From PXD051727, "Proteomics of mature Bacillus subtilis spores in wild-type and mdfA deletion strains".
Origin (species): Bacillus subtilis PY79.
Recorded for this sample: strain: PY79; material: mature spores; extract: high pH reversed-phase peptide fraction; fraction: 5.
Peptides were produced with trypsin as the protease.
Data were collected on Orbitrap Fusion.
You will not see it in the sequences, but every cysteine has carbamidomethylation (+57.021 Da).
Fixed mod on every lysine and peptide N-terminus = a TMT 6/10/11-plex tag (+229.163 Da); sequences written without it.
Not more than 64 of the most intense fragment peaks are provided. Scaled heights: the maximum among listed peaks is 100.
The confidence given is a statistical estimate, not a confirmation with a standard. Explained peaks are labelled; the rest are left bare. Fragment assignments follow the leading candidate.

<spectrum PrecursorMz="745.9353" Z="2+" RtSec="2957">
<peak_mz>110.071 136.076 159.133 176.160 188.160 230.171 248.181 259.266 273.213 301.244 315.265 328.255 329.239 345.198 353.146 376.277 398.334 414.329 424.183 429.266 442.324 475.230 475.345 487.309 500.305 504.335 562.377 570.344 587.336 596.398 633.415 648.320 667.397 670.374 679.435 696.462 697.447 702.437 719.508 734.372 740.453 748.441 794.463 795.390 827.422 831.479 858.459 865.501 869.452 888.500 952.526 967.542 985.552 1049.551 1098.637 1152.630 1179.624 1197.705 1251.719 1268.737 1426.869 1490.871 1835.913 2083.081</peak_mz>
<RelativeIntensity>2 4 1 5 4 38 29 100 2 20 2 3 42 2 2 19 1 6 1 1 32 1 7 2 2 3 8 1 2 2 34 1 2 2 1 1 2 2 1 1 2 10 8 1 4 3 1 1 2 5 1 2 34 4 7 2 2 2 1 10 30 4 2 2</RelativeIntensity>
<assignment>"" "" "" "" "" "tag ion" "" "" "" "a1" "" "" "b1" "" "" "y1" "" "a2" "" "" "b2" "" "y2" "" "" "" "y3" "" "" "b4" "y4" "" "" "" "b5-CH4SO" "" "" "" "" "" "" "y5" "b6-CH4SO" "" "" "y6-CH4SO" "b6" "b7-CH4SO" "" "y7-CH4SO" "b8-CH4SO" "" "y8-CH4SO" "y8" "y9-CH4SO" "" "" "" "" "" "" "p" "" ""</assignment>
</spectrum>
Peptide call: VLPGM[Oxidation]N[Deamidated]ASVK
Confidence: 0.99
Modifications: oxidation on M5 and deamidation on N6
Elemental formula: C60[13C]8H117N13[15N]2O19S
Theoretical neutral mass: 1489.8580 Da
Precursor mass error: -1.3 ppm
Matched intensity: 54%
Bond coverage: 8 of 9
From protein: Putative efflux system component YhbJ (yhbJ, O31593)
Position in protein: 209-218
Species: Bacillus subtilis
Observed mass: 1489.856 Da
Order not shown by the fragments: P3-G4